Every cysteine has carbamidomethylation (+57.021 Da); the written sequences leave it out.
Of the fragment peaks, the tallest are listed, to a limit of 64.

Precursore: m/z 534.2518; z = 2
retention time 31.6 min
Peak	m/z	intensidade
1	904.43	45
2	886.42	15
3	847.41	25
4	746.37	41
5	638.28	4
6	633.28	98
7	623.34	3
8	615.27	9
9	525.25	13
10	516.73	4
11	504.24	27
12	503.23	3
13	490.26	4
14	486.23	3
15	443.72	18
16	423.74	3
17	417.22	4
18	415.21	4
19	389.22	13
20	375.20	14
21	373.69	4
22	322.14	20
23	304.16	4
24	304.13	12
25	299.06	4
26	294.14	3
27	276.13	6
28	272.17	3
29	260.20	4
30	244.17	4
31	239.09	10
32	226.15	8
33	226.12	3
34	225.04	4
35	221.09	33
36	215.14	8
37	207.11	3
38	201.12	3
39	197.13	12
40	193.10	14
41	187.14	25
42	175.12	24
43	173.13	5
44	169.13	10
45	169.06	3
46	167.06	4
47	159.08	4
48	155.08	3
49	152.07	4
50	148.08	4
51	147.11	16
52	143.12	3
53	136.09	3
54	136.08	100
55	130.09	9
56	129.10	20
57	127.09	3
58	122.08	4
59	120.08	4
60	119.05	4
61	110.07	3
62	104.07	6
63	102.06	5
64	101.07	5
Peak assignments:
* 175.12 = y(1)
* 304.16 = y(2)
* 375.20 = y(3)
* 504.24 = y(4)
* 633.28 = y(5)
* 746.37 = y(6)
* 373.69 = y(6)^2
* 847.41 = y(7)
* 904.43 = y(8)
* 221.09 = b(2)
* 322.14 = b(3)
* 486.23 = y(4)-H2O
* 615.27 = y(5)-H2O
* 415.21 = y(7)-H2O^2
* 886.42 = y(8)-H2O
* 443.72 = y(8)-H2O^2
* 304.13 = b(3)-H2O
* 417.22 = b(4)-H2O
* 193.10 = a(2)
* 294.14 = a(3)
* 525.25 = p-H2O^2
* 159.08 = GT internal
* 187.14 = TI-CO internal
* 197.13 = TI-H2O internal
* 215.14 = TI internal
* 102.06 = E immonium
* 136.08 = Y immonium
Peptide call: YGTIEEAER - 0.99
PTMs: none | Formula: C45H70N12O18 | Error: -3.8 ppm | Matched intensity: 74% | Species: Marchantia polymorpha | Stretches of unproven order: none

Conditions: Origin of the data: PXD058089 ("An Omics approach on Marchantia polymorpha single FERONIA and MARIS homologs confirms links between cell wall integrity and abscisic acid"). The sample derives from Marchantia polymorpha. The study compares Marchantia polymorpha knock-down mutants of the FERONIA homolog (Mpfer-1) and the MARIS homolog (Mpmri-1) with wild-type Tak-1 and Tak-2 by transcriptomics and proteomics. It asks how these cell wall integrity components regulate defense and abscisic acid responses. Experimental condition: run type: fraction series; material: thallus with rhizoids; pooled conditions: Tak-1, Tak-2, Mpfer-1, Mpmri-1; extract: strong cation exchange fractionation; fraction: SCX fraction 6. The proteins were cleaved with trypsin. Acquired on Q Exactive Plus with HCD.